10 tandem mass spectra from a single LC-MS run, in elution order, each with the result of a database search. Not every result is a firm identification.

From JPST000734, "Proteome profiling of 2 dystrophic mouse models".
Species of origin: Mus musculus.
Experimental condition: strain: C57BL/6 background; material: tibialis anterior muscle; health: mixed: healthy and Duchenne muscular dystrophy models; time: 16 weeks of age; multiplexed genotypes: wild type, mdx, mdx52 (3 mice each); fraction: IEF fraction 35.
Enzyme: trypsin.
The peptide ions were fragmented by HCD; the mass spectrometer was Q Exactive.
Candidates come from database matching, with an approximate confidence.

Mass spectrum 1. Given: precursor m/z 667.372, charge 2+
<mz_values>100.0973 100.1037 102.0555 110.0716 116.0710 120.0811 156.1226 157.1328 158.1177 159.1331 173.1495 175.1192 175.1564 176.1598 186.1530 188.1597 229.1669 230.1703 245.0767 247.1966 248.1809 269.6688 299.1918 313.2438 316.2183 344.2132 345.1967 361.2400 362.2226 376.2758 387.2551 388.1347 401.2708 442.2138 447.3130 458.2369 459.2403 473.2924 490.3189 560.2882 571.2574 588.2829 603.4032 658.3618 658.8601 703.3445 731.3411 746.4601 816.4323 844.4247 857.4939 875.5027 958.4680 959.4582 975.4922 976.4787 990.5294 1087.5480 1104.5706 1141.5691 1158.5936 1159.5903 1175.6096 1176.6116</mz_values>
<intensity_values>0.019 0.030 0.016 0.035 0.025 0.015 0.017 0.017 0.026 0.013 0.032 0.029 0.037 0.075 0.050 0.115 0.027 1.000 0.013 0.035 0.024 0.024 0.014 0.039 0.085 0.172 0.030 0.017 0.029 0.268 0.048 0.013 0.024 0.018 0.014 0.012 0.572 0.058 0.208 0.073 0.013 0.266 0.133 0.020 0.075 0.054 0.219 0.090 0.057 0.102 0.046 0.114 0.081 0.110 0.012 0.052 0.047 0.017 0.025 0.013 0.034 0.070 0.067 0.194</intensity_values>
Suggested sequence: [+229.1629]-NDEE[+14.0157]LNK[+229.1629]
ID confidence: probable, 90%
Assigned peaks: y1 376.2758, y2 490.3189, y3 603.4032, y4 746.4601, y5 875.5027, y6 990.5294, b1 344.2132, b2 459.2403, b3 588.2829, b4 731.3411, b5 844.4247, b6 958.4680, y2-NH3 473.2924, y5-H2O 857.4939, b2-NH3 442.2138, b3-NH3 571.2574, a1 316.2183, a3 560.2882, a4 703.3445, a5 816.4323, p-H2O²⁺ 658.3618, p-NH3²⁺ 658.8601, internal DE 245.0767, internal DEE[+14.0157] 388.1347, imm. E 102.0555, intact tag 230.1703

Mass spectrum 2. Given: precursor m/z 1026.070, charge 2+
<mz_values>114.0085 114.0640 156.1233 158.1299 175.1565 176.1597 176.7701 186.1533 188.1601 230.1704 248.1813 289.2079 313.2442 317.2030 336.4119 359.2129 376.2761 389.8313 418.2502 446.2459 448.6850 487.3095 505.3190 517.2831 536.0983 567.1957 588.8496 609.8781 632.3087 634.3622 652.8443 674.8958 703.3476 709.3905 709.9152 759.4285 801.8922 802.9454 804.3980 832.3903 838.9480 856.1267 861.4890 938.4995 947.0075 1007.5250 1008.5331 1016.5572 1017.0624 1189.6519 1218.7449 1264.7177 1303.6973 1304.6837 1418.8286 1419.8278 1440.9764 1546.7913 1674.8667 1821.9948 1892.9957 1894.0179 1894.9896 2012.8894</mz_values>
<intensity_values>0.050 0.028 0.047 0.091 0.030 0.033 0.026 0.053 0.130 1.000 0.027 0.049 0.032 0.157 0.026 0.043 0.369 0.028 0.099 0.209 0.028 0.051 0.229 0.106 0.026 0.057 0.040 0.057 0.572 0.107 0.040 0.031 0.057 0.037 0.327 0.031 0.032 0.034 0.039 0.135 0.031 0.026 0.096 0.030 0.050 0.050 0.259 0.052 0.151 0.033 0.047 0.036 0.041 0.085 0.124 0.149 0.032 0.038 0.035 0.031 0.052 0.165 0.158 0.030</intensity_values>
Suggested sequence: [+229.1629]-SEADAEK[+229.1629]NLEEK[+229.1629] isolated at M+1
ID confidence: confident, 99%
Assigned peaks: y1 376.2761, y2 505.3190, y3 634.3622, y5 861.4890, y6 1218.7449, y6²⁺ 609.8781, y8 1418.8286, y8²⁺ 709.9152, y10²⁺ 802.9454, b1 317.2030, b2 446.2459, b3 517.2831, b4 632.3087, b5 703.3476, b6 832.3903, b7 1189.6519, b8 1303.6973, b11 1674.8667, y2-H2O 487.3095, a1 289.2079, a2 418.2502, a6 804.3980, p-H2O²⁺ 1016.5572, p-NH3²⁺ 1017.0624, intact tag 230.1704, y8 13C 1419.8278

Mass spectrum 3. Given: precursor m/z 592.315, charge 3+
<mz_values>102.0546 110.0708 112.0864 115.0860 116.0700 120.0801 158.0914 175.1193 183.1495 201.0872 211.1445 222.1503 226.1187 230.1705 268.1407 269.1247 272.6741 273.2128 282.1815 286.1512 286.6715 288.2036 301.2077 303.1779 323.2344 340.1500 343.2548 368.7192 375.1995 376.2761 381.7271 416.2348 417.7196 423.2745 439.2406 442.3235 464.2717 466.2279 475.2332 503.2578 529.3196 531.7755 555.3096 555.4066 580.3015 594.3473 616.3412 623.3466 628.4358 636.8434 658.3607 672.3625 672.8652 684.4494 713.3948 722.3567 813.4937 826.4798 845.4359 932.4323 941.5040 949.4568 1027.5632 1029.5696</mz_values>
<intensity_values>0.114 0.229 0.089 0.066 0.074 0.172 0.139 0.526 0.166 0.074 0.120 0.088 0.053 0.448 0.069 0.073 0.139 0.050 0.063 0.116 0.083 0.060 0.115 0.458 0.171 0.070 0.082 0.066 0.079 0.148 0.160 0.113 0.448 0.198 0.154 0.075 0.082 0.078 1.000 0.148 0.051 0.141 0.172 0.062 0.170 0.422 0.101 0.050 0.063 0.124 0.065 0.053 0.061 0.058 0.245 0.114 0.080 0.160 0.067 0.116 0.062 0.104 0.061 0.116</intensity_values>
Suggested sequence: [+229.1629]-GREFDDLPLAEQR
ID confidence: confident, 99%
Assigned peaks: y1 175.1193, y2 303.1779, y4 503.2578, y5 616.3412, y6 713.3948, y7 826.4798, y8 941.5040, b2²⁺ 222.1503, b3²⁺ 286.6715, b5²⁺ 417.7196, b6 949.4568, b6²⁺ 475.2332, b7²⁺ 531.7755, b8²⁺ 580.3015, b9²⁺ 636.8434, b10²⁺ 672.3625, y1-NH3 158.0914, y2-NH3 286.1512, b3-NH3 555.3096, b6-NH3 932.4323, b6-H2O²⁺ 466.2279, internal LP-CO 183.1495, internal AE 201.0872, internal LP 211.1445, internal PLA 282.1815, imm. E 102.0546, imm. R-NH3 112.0864, imm. F 120.0801, intact tag 230.1705, b10²⁺ 13C 672.8652

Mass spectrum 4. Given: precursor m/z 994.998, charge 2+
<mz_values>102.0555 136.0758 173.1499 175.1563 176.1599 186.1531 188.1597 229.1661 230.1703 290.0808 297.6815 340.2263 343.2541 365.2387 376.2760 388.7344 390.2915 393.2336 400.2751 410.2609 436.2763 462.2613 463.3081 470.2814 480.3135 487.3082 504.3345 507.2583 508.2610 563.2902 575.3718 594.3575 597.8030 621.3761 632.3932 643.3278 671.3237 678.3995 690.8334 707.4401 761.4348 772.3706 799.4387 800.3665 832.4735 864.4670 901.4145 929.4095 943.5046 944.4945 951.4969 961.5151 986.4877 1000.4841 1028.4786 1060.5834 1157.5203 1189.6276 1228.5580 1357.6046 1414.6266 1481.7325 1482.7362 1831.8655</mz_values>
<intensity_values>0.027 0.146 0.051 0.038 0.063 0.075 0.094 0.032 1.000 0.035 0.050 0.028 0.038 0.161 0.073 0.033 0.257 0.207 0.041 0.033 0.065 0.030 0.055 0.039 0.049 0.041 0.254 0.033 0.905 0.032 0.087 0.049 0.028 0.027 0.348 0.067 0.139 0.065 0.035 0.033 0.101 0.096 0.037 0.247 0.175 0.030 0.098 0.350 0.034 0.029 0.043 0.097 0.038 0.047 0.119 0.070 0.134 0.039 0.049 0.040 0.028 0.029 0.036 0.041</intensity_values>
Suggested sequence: unassigned

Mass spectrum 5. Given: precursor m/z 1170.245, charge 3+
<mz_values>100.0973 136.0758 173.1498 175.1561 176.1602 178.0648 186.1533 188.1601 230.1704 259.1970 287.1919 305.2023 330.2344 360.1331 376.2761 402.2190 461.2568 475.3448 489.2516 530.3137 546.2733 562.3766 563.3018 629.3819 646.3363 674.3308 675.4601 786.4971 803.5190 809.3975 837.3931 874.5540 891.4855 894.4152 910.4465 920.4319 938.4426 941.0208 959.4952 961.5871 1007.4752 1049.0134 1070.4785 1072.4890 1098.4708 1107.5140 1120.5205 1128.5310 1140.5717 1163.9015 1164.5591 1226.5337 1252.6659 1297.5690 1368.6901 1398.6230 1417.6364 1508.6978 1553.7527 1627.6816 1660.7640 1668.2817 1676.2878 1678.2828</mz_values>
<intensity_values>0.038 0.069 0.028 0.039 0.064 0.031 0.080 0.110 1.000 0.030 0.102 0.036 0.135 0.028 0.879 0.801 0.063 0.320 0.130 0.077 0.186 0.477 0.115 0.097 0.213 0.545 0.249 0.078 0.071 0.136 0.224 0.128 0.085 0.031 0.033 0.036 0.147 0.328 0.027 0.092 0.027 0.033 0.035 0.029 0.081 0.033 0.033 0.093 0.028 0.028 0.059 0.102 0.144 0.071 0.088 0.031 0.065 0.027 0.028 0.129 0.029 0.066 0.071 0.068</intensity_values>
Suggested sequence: [+229.1629]-GDSGQYTC[+57.0215]QATNDVGK[+229.1629]DMC[+57.0215]SAQLSVK[+229.1629] isolated at M+1
ID confidence: confident, 99%
Assigned peaks: y1 376.2761, y2 475.3448, y3 562.3766, y4 675.4601, y5 803.5190, y6 874.5540, y7 961.5871, y9 1252.6659, y12²⁺ 891.4855, y13²⁺ 941.0208, y24²⁺ 1553.7527, b1 287.1919, b2 402.2190, b3 489.2516, b4 546.2733, b5 674.3308, b6 837.3931, b7 938.4426, b8 1098.4708, b9 1226.5337, b10 1297.5690, b11 1398.6230, b13 1627.6816, b17²⁺ 1128.5310, y5-NH3 786.4971, b7-H2O 920.4319, a1 259.1970, a3 461.2568, a5 646.3363, a6 809.3975, a7 910.4465, a8 1070.4785, p-H2O³⁺ 1163.9015, internal C[+57.0215]QA 360.1331, internal GK[+229.1629]D 530.3137, internal DVGK[+229.1629] 629.3819, imm. Y 136.0758, intact tag 230.1704

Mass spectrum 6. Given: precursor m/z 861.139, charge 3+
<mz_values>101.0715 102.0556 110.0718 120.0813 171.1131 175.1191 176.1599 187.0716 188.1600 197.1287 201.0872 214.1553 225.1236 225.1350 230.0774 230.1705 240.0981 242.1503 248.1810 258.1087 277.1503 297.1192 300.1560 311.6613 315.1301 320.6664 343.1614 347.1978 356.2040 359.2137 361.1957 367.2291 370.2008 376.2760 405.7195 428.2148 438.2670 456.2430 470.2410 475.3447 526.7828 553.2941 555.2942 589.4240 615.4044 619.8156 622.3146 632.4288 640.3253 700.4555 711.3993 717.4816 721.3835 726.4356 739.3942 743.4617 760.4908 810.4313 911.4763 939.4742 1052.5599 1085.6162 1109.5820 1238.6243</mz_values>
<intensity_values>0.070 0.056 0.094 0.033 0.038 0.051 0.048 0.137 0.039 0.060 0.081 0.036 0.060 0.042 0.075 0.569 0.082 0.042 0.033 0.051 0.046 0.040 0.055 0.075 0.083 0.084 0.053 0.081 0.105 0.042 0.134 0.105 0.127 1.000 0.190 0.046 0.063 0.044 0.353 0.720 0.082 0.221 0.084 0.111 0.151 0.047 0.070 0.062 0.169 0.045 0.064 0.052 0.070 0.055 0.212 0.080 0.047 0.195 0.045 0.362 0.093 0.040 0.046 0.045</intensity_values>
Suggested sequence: [+229.1629]-HADSVAELGEQIDNLQ[+0.9840]RVK[+229.1629]
ID confidence: probable, 90%
Assigned peaks: y1 376.2760, y2 475.3447, y4 760.4908, b1 367.2291, b2 438.2670, b3 553.2941, b3²⁺ 277.1503, b4 640.3253, b4²⁺ 320.6664, b5 739.3942, b5²⁺ 370.2008, b6 810.4313, b6²⁺ 405.7195, b7 939.4742, b7²⁺ 470.2410, b8 1052.5599, b8²⁺ 526.7828, b9 1109.5820, b9²⁺ 555.2942, b10 1238.6243, b10²⁺ 619.8156, y4-NH3 743.4617, y7-NH3 1085.6162, b4-H2O 622.3146, b4-H2O²⁺ 311.6613, b5-H2O 721.3835, b5-H2O²⁺ 361.1957, a5 711.3993, a7 911.4763, internal VA 171.1131, internal AD 187.0716, internal AE 201.0872, internal QI-CO 214.1553, internal DN 230.0774, internal EQ-H2O 240.0981, internal QI 242.1503, internal EQ 258.1087, internal GEQ-H2O 297.1192, internal VAE 300.1560, internal GEQ 315.1301, internal IDN 343.1614, internal LGEQ 428.2148, internal IDNL 456.2430, imm. Q 101.0715, imm. E 102.0556, imm. H 110.0718, intact tag 230.1705

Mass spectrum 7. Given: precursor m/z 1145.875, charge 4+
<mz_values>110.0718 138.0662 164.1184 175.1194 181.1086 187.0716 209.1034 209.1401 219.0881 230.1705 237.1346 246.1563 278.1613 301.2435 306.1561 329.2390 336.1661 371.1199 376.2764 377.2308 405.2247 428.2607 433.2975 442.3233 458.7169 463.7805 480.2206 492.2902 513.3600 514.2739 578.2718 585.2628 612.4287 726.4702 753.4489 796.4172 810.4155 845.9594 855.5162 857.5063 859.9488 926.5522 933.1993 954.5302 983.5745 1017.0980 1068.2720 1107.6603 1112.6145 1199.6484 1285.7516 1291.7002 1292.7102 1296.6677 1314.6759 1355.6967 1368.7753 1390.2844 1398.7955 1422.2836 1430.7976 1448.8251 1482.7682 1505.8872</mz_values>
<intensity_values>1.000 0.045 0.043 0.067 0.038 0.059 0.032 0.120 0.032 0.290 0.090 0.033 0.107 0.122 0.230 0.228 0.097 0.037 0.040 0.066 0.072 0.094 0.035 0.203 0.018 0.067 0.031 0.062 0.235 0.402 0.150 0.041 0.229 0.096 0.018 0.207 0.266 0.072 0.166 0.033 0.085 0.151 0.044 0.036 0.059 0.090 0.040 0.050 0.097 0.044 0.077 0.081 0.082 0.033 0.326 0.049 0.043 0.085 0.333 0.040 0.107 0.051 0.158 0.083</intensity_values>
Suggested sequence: [+229.1629]-VLAVNEAGESDPAHVPEPVLVK[+229.1629]DRLEPPELILDANM[+15.9949]AR isolated at M+2
ID confidence: probable, 90%
Assigned peaks: y1 175.1194, y2 246.1563, y5 578.2718, y12 1355.6967, y23²⁺ 1430.7976, b1 329.2390, b2 442.3233, b3 513.3600, b4 612.4287, b5 726.4702, b6 855.5162, b7 926.5522, b8 983.5745, b9 1112.6145, b10 1199.6484, b11 1314.6759, b13 1482.7682, b14²⁺ 810.4155, b15²⁺ 859.9488, y5-CH4SO 514.2739, y12-CH4SO 1291.7002, y23-CH4SO²⁺ 1398.7955, y23-NH3²⁺ 1422.2836, b11-H2O 1296.6677, a1 301.2435, internal AH-CO 181.1086, internal GE 187.0716, internal AH 209.1034, internal HV-CO 209.1401, internal HV 237.1346, internal PAH 306.1561, internal PAHV 405.2247, imm. H 110.0718, intact tag 230.1705, y12-CH4SO 13C 1292.7102

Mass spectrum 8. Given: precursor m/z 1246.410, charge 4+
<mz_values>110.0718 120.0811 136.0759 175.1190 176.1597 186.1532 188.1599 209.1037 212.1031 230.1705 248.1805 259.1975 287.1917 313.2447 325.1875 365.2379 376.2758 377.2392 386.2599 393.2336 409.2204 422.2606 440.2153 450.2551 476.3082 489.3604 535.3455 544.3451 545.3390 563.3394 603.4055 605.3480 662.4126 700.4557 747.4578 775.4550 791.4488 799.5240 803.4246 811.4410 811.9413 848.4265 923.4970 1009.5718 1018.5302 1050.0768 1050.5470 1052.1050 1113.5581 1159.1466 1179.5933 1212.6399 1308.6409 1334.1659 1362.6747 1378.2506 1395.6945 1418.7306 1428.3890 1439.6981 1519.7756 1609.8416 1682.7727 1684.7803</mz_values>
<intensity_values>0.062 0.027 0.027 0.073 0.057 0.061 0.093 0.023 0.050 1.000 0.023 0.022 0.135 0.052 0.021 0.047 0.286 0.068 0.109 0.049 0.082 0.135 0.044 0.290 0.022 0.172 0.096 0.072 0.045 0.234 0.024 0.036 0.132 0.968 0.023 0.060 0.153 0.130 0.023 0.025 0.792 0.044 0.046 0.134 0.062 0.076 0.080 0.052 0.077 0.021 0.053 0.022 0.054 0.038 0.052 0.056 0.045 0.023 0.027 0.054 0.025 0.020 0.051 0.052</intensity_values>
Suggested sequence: [+229.1629]-GYIVEMQEEGTTDWK[+229.1629]PVN[+0.9840]EPDK[+229.1629]LLTAC[+57.0215]EC[+57.0215]VVPNLK[+229.1629] isolated at M+2
ID confidence: possible, 45%
Also possible: [+229.1629]-GYIVEMQEEGTTDWK[+229.1629]PVNEPDK[+229.1629]LLTAC[+57.0215]EC[+57.0215]VVPNLK[+229.1629] isolated at M+3 - possible, 40%
Assigned peaks (first sequence): y1 376.2758, y2 489.3604, y3 603.4055, y4 700.4557, y5 799.5240, y10 1418.7306, y11 1519.7756, y14²⁺ 1052.1050, y20²⁺ 1378.2506, b1 287.1917, b2 450.2551, b3 563.3394, b4 662.4126, b5 791.4488, b7 1050.5470, b8 1179.5933, b9 1308.6409, b13 1682.7727, b15²⁺ 1113.5581, b21²⁺ 1439.6981, a1 259.1975, a2 422.2606, a3 535.3455, internal PN 212.1031, internal PNL 325.1875, internal WK[+229.1629] 544.3451, imm. Y 136.0759, intact tag 230.1705

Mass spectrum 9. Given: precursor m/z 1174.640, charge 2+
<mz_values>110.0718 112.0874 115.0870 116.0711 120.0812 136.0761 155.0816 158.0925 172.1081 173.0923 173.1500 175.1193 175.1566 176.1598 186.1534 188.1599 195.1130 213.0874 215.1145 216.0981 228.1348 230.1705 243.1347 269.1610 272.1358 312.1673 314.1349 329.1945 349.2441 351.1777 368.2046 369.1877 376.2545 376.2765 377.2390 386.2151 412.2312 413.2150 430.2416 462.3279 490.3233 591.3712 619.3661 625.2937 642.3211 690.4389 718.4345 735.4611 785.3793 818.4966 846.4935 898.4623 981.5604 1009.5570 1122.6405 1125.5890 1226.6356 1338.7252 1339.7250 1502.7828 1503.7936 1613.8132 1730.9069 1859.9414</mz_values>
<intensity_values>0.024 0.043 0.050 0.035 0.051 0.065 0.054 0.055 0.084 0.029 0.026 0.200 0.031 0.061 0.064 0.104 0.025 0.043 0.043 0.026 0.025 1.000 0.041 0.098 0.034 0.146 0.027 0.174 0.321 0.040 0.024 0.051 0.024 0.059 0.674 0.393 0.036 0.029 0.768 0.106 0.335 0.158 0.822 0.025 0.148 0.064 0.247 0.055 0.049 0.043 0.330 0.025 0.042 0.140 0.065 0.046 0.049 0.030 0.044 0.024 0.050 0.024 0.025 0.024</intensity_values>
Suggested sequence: [+229.1629]-FLEVQYLTGGLIE[+14.0157]PDTPGR
ID confidence: probable, 90%
Assigned peaks: y1 175.1193, y3 329.1945, y4 430.2416, y6 642.3211, y7 785.3793, y8 898.4623, y11 1125.5890, y12 1226.6356, y13 1339.7250, y14 1502.7828, b1 377.2390, b2 490.3233, b3 619.3661, b4 718.4345, b5 846.4935, b6 1009.5570, b7 1122.6405, y1-NH3 158.0925, y2-NH3 215.1145, y3-NH3 312.1673, y4-H2O 412.2312, y4-NH3 413.2150, y6-NH3 625.2937, y15-NH3 1613.8132, a1 349.2441, a2 462.3279, a3 591.3712, a4 690.4389, a5 818.4966, a6 981.5604, internal PG 155.0816, internal PD 213.0874, internal TGG 216.0981, internal VQ 228.1348, internal LE 243.1347, internal PDT 314.1349, imm. R-NH3 112.0874, imm. F 120.0812, imm. Y 136.0761, intact tag 230.1705

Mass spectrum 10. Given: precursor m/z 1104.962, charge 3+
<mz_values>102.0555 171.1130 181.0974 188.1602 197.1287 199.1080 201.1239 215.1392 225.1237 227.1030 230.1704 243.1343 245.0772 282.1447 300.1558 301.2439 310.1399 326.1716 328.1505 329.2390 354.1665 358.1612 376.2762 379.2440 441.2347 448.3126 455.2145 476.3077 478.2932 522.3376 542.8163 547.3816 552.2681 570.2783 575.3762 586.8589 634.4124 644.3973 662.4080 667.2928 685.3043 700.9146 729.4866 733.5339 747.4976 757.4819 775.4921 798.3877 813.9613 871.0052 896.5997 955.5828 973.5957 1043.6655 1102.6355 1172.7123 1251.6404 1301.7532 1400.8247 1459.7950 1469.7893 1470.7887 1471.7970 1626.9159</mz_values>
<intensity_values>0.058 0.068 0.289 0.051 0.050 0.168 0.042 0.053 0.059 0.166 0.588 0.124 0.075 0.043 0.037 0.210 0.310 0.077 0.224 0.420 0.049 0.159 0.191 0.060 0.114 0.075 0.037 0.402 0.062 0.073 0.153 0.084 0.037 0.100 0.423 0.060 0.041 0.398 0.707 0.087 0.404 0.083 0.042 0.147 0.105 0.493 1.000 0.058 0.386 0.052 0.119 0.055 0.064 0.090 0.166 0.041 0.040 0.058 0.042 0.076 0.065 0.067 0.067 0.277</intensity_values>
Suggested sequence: [+229.1629]-VFVSLPTELEDLIPEVEEFYK[+229.1629]K[+229.1629] isolated at M+1
ID confidence: confident, 99%
Assigned peaks: y1 376.2762, y2 733.5339, y3 896.5997, y4 1043.6655, y4²⁺ 522.3376, y5 1172.7123, y5²⁺ 586.8589, y6 1301.7532, y7 1400.8247, y7²⁺ 700.9146, y9 1626.9159, y9²⁺ 813.9613, b1 329.2390, b2 476.3077, b3 575.3762, b4 662.4080, b5 775.4921, b7 973.5957, b8 1102.6355, b11 1459.7950, b4-H2O 644.3973, b5-H2O 757.4819, b7-H2O 955.5828, a1 301.2439, a2 448.3126, a3 547.3816, a4 634.4124, a5 747.4976, internal PT-CO 171.1130, internal PT-H2O 181.0974, internal PT 199.1080, internal SL 201.1239, internal EL-CO 215.1392, internal EL-H2O 225.1237, internal PE 227.1030, internal EL 243.1343, internal ED 245.0772, internal PTE-H2O 310.1399, internal PEV 326.1716, internal PTE 328.1505, internal LED 358.1612, internal LPTE 441.2347, internal PEVE 455.2145, internal PTELE 570.2783, internal PTELED 685.3043, imm. E 102.0555, intact tag 230.1704